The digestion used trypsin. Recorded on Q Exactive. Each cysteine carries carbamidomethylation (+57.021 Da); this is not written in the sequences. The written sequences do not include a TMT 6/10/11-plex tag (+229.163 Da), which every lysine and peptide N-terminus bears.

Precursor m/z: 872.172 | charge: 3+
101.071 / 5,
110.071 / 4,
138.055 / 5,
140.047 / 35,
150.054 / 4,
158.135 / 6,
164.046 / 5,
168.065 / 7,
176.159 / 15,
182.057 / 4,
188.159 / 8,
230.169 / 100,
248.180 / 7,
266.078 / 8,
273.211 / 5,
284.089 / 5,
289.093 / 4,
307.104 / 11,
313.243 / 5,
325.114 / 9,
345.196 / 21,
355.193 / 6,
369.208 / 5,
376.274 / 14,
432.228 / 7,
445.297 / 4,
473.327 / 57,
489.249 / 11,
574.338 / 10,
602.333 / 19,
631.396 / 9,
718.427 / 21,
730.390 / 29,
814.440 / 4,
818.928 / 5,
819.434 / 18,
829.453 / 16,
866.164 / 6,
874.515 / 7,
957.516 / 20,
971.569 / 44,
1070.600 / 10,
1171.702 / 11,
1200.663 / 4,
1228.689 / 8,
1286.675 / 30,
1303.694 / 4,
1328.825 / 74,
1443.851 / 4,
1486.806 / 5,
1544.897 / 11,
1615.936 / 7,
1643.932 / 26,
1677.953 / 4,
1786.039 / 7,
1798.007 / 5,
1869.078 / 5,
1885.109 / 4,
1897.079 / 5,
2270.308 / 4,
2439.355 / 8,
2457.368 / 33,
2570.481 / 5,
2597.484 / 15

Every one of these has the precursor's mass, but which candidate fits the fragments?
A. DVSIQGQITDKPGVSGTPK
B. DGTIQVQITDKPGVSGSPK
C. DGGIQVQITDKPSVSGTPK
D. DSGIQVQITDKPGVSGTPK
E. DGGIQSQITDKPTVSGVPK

Option D, DSGIQVQITDKPGVSGTPK. The b and y ion matches total 19 for A, 4 for B, 8 for C, 24 for D and 4 for E.

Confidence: very strong, 99%
Marked peaks: [(101.07, "imm Q"), (230.17, "intact tag"), (345.20, "b_1"), (376.27, "y_1"), (432.23, "b_2"), (473.33, "y_2"), (489.25, "b_3"), (574.34, "a_4"), (602.33, "b_4"), (631.40, "y_4"), (718.43, "y_5"), (730.39, "b_5"), (829.45, "b_6"), (866.16, "precursor-H2O+++"), (874.52, "y_7"), (957.52, "b_7"), (971.57, "y_8"), (1070.60, "b_8"), (1286.68, "b_10"), (1328.83, "y_9"), (1443.85, "y_10"), (1544.90, "y_11"), (1615.94, "a_11"), (1643.93, "b_11"), (1786.04, "y_13"), (1798.01, "b_13"), (1869.08, "a_14"), (1885.11, "y_14"), (1897.08, "b_14"), (2270.31, "y_18")]